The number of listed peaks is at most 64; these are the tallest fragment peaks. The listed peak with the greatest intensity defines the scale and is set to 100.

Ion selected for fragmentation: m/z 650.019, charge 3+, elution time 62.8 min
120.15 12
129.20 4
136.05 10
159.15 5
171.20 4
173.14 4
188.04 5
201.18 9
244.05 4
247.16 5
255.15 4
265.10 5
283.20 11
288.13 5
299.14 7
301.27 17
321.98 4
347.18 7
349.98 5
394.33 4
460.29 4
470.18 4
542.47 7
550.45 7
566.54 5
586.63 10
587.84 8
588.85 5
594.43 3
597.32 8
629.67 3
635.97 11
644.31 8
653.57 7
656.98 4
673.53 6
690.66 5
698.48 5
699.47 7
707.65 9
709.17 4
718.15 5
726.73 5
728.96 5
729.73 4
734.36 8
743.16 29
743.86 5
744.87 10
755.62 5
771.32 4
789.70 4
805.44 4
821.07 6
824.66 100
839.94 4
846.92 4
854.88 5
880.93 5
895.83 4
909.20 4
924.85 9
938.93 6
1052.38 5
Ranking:
1. [+43.0058]-GSLYATRPTLFTHIATR | 85%
Modifications: carbamylation on the N-terminus; Molecular formula: C87H138N26O25; Cleavages seen: 9 of 16; Precursor neutral mass: 1947.035 Da; Residues whose order the peaks leave open: R7-T12, A15-R17
Identified fragments:
120.15	immonium F
136.05	immonium Y
188.04	b2
283.20	b3-H2O
301.27	b3
347.18	y3
460.29	y4
597.32	y5
644.31	p-H2O 3+
656.98	y11 2+
707.65	y12 2+
743.16	y13 2+
744.87	b13 2+
824.66	y14 2+
880.93	y15 2+
924.85	y16 2+

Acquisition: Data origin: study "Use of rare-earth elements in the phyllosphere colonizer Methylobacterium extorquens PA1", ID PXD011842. This sample is of Methylorubrum extorquens PA1 origin. Sample details: strain: PA1; material: bacterial cells. Digest: trypsin. MS/MS on Orbitrap Fusion, fragmentation by HCD. Fragment m/z values are accurate only to about 0.5.